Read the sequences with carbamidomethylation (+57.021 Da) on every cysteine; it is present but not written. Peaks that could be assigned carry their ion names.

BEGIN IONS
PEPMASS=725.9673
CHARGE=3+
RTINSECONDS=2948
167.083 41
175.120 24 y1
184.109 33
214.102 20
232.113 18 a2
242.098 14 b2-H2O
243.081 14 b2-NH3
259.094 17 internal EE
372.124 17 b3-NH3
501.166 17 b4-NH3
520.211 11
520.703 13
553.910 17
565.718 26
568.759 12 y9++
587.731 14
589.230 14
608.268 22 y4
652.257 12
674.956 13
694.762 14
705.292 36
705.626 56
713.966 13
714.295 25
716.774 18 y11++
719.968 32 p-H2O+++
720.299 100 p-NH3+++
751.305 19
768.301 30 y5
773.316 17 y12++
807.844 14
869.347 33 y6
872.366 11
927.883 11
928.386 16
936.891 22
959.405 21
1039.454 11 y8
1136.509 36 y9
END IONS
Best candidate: QMEELIEEPGLTCCICR plus a calcium ion in place of two protons (+37.947 Da), site not determined
How sure: good
Other candidates: -
Neutral mass: 2174.880 Da

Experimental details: Proteins were digested with trypsin. Tandem mass spectra were obtained on Orbitrap Exploris 480 by means of HCD fragmentation.